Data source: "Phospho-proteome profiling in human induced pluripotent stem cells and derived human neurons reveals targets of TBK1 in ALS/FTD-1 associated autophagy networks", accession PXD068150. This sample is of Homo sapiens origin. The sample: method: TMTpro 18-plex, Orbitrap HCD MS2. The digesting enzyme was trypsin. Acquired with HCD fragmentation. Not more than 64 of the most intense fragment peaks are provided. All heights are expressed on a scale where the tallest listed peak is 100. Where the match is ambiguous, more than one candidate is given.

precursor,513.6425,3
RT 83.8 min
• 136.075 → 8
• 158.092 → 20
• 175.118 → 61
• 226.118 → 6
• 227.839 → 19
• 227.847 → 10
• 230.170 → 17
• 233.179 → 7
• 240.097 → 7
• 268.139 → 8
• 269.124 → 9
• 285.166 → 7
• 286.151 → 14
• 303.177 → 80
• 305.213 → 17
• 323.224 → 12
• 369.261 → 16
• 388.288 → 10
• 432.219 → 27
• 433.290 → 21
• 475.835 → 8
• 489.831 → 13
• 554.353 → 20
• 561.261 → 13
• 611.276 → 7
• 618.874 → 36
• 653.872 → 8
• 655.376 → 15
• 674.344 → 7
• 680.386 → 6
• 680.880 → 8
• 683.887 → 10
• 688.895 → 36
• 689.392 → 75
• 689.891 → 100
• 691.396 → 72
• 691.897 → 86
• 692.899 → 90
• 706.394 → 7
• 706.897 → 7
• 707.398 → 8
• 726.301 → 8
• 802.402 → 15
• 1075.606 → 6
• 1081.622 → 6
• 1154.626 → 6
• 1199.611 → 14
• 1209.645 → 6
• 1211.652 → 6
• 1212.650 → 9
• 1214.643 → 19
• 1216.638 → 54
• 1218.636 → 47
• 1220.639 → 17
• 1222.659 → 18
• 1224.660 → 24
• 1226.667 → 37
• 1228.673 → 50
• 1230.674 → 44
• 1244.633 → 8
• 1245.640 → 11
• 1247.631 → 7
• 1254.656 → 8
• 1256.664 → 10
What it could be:
1. [TMTpro]-K[TMTpro]QLEEQR (confidence 0.99)
Chemical formula: C54[13C]14H117N15[15N]4O20
Monoisotopic mass: 1537.9073 Da
Mass error: -1.1 ppm
Share of listed intensity explained: 26%
Cleavages seen: 6 of 6
Precursor neutral mass: 1537.906 Da
Order not shown by the fragments: none
Annotation: {"y1-NH3": 158.09, "y1": 175.12, "y6^3+": 268.14, "y2-H2O": 285.17, "y2-NH3": 286.15, "y2": 303.18, "tag ion": 305.21, "b1^2+": 369.26, "y3": 432.22, "b2^2+": 433.29, "b3^2+": 489.83, "b4^2+": 554.35, "y4": 561.26, "b5^2+": 618.87, "y5": 674.34, "y6": 802.40}